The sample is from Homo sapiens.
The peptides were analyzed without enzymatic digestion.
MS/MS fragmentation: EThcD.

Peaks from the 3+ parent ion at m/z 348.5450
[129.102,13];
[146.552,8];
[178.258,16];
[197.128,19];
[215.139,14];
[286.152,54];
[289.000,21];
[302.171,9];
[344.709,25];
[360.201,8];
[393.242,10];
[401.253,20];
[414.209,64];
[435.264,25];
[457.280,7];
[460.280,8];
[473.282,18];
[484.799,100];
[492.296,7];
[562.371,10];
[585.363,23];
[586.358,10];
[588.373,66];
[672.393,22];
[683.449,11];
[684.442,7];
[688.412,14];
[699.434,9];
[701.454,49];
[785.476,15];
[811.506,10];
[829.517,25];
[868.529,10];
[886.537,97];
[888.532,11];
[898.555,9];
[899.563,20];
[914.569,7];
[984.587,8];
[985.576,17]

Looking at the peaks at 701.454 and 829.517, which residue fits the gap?
Gap 128.063: glutamine (Q), residue mass 128.059.

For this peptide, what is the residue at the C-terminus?
Arginine, R.

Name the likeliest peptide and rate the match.
1. EIISKLQGR (prob. 0.99)

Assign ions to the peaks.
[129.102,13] ?;
[146.552,8] ?;
[178.258,16] ?;
[197.128,19] ?;
[215.139,14] a2+;
[286.152,54] ?;
[289.000,21] ?;
[302.171,9] ?;
[344.709,25] y6++;
[360.201,8] y3+;
[393.242,10] z7++;
[401.253,20] y7++;
[414.209,64] ?;
[435.264,25] b8++;
[457.280,7] int SKLQ;
[460.280,8] c4+;
[473.282,18] y4+;
[484.799,100] ?;
[492.296,7] ?;
[562.371,10] ?;
[585.363,23] z5+;
[586.358,10] ?;
[588.373,66] c5+;
[672.393,22] z6+;
[683.449,11] ?;
[684.442,7] b6+;
[688.412,14] y6+;
[699.434,9] ?;
[701.454,49] c6+;
[785.476,15] z7+;
[811.506,10] ?;
[829.517,25] c7+;
[868.529,10] ?;
[886.537,97] c8+;
[888.532,11] ?;
[898.555,9] z8+;
[899.563,20] ?;
[914.569,7] y8+;
[984.587,8] ?;
[985.576,17] ?

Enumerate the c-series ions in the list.
c4, c5, c6, c7 and c8.

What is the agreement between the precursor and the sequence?
Expected m/z 348.5451; deviation -0.3 ppm.